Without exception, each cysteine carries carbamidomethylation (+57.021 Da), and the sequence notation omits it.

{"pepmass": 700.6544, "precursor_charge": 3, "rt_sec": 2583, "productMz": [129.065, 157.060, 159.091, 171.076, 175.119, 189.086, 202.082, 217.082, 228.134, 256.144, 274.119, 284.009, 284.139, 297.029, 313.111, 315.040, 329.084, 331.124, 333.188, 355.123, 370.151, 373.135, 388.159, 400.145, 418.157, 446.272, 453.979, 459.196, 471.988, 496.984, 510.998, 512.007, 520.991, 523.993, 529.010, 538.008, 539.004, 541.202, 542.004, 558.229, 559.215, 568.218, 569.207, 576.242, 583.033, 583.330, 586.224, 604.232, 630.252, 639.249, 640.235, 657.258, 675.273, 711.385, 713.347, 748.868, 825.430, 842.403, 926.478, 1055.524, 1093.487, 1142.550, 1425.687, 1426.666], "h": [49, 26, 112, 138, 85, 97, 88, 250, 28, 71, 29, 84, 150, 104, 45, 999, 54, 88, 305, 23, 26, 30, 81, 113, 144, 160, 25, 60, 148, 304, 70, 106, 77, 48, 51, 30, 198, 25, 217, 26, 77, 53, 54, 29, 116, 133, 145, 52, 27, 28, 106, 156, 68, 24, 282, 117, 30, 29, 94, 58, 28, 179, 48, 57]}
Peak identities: y1+ +R (175.119); y3+ +GT (333.188); y4+ +I (446.272); y5+ +H (583.330); y6+ +Q (711.385); y7+ +N (825.430); y8+ +T (926.478); y9+ +E (1055.524); y10+ +S (1142.550); y12+ +PW (1425.687); y12++ (713.347); y13++ +A (748.868); b2+ +TD (217.082); b3+ +N (331.124); b4+ +S (418.157); b5+ +W (604.232); b6+ +A (675.273); b3-H2O+ (313.111); b4-H2O+ (400.145); b5-H2O+ (586.224); b6-H2O+ (657.258); a2+ (189.086); a5+ (576.242); internal NS (202.082); internal PW-CO (256.144); internal SW (274.119); internal PW (284.139); internal NSW-H2O (370.151); internal NSW (388.159); internal NSWA (459.196); imm W (159.091)
Proposed peptide: TDNSWAPWSETNQHIGTR
Estimated confidence: 99%
Formula: C90H130N28O31; Calculated mass: 2098.9457 Da; Mass error: -2.0 ppm; Bonds covered: 14 of 17; Protein match: Ubiquitin carboxyl-terminal hydrolase 54 (USP54, Q70EL1); Precursor neutral mass: 2098.941 Da; Residues the ladder does not order: T1-D2, P7-W8, G16-T17

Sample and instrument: The sample was obtained from Homo sapiens. Enzyme: trypsin. Fragmentation technique: HCD.